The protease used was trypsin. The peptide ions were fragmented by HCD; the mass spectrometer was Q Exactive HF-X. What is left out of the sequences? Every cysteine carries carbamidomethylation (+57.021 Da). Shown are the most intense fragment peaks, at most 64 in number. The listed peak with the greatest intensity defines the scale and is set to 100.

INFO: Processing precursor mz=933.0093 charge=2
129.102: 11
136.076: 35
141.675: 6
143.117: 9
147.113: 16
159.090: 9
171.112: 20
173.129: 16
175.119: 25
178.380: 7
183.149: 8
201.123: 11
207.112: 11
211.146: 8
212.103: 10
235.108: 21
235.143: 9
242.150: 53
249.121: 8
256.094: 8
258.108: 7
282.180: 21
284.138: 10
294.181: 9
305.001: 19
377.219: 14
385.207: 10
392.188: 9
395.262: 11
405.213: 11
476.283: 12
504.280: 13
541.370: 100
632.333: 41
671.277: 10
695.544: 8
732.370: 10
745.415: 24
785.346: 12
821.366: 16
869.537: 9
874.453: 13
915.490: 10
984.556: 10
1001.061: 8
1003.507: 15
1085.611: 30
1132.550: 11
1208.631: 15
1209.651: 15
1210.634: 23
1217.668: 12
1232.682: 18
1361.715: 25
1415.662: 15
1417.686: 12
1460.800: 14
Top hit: GIAYVEFTDASAVPLAIK (very strong, 99%)
Modified residues: none; Formula: C87H137N19O26; Calculated mass: 1863.9982 Da; Matched intensity: 47%; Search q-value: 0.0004; Neutral mass: 1864.004 Da; Stretches of unproven order: G1-I2, A10-V13, P14-I17
Peak annotations:
129.102: 11 <y1-H2O>
136.076: 35 <Y immonium>
141.675: 6 <?>
143.117: 9 <a2>
147.113: 16 <y1>
159.090: 9 <?>
171.112: 20 <b2>
173.129: 16 <?>
175.119: 25 <?>
178.380: 7 <?>
183.149: 8 <?>
201.123: 11 <?>
207.112: 11 <?>
211.146: 8 <?>
212.103: 10 <?>
235.108: 21 <?>
235.143: 9 <?>
242.150: 53 <b3>
249.121: 8 <?>
256.094: 8 <?>
258.108: 7 <?>
282.180: 21 <internal PLA>
284.138: 10 <?>
294.181: 9 <?>
305.001: 19 <?>
377.219: 14 <a4>
385.207: 10 <?>
392.188: 9 <?>
395.262: 11 <internal PLAI>
405.213: 11 <b4>
476.283: 12 <a5>
504.280: 13 <b5>
541.370: 100 <y5>
632.333: 41 <?>
671.277: 10 <?>
695.544: 8 <?>
732.370: 10 <?>
745.415: 24 <?>
785.346: 12 <?>
821.366: 16 <?>
869.537: 9 <y9>
874.453: 13 <?>
915.490: 10 <?>
984.556: 10 <y10>
1001.061: 8 <?>
1003.507: 15 <?>
1085.611: 30 <y11>
1132.550: 11 <?>
1208.631: 15 <?>
1209.651: 15 <?>
1210.634: 23 <?>
1217.668: 12 <?>
1232.682: 18 <y12>
1361.715: 25 <y13>
1415.662: 15 <?>
1417.686: 12 <?>
1460.800: 14 <y14>